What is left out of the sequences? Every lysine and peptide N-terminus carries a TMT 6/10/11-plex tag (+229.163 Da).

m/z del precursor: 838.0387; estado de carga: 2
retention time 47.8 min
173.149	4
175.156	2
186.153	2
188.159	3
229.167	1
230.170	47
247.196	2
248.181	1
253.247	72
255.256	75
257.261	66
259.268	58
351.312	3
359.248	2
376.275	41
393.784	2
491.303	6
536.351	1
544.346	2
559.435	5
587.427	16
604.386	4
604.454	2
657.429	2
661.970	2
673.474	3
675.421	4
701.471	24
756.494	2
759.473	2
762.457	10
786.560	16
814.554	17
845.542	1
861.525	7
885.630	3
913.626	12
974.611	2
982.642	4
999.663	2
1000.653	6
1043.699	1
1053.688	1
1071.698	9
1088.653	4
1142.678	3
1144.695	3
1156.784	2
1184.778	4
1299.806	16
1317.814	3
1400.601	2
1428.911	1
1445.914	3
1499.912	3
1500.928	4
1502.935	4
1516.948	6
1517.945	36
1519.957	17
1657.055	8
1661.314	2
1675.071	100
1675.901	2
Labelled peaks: intact tag at 230.170; y1-NH3 at 359.248; y1 at 376.275; y2 at 491.303; b6^2+ at 536.351; a1 at 559.435; b1 at 587.427; y3 at 604.386; a2 at 673.474; y4 at 675.421; b2 at 701.471; y5 at 762.457; a3 at 786.560; b3 at 814.554; y6 at 861.525; a4 at 885.630; b4 at 913.626; y7 at 974.611; b5-H2O at 982.642; b5 at 1000.653; a6 at 1043.699; b6-H2O at 1053.688; b6 at 1071.698; y8 at 1088.653; a7 at 1156.784; b7 at 1184.778; b8 at 1299.806; prec at 1675.071
ID: KNIVSALDK (very high, 99%)
Modified residues: only the fixed ones; Elemental formula: C67[13C]12H138N15[15N]3O20; Error: -1.2 ppm; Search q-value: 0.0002; Protein: p54 protein (p54, O49927); Residues: 433-441; Species: Pisum sativum; Order not shown by the fragments: none

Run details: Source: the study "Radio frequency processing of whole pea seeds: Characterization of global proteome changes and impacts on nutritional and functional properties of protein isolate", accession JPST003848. Source organism: Lathyrus oleraceus subsp. oleraceus. The sample: material: seed protein isolate. Protease for the digest: trypsin. For these measurements the instrument was Q Exactive.